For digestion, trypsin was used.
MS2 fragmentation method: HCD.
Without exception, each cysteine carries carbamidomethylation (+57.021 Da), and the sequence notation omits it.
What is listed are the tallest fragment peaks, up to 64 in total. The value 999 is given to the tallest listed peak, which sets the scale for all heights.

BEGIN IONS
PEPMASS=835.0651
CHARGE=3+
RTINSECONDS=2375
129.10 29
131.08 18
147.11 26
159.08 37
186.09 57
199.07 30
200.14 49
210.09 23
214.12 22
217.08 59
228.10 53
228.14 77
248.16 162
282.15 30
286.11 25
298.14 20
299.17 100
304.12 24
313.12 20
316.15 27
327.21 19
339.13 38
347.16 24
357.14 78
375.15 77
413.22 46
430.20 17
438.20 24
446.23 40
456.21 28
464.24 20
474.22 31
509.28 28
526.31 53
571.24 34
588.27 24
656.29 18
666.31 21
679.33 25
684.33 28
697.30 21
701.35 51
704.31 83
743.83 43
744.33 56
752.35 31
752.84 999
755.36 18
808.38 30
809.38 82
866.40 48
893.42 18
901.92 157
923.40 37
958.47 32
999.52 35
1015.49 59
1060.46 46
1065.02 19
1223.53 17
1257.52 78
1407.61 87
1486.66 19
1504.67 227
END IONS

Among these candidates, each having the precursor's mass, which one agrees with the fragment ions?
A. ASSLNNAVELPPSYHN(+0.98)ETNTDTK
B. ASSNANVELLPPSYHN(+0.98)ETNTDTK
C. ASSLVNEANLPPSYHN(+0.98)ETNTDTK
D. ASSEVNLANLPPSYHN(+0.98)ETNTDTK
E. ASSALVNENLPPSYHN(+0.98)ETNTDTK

D

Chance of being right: 0.99
Peak identities: 147.11 = y1, 248.16 = y2, 464.24 = y4, 679.33 = y6, 808.38 = y7, 923.40 = y8, 1060.46 = y9, 1223.53 = y10, 1407.61 = y12, 704.31 = y12++, 1504.67 = y13, 752.84 = y13++, 809.38 = y14++, 866.40 = y15++, 901.92 = y16++, 958.47 = y17++, 1015.49 = y18++, 1065.02 = y19++, 159.08 = b2, 375.15 = b4, 474.22 = b5, 588.27 = b6, 701.35 = b7, 999.52 = b10, 129.10 = y1-H2O, 446.23 = y4-H2O, 1486.66 = y13-H2O, 743.83 = y13-H2O++, 744.33 = y13-NH3++, 228.10 = b3-H2O, 357.14 = b4-H2O, 456.21 = b5-H2O, 571.24 = b6-NH3, 684.33 = b7-NH3, 755.36 = b8-NH3, 131.08 = a2, 347.16 = a4, 186.09 = internal-AN, 199.07 = internal-SE-H2O, 200.14 = internal-NL-CO, 214.12 = internal-VN, 217.08 = internal-SE, 228.14 = internal-NL, 282.15 = internal-PPS, 286.11 = internal-SSE-H2O, 298.14 = internal-SEV-H2O, 299.17 = internal-NLA, 304.12 = internal-SSE, 316.15 = internal-SEV, 327.21 = internal-VNL, 413.22 = internal-NLAN, 430.20 = internal-SEVN, 697.30 = internal-PPSYHN(+0.98)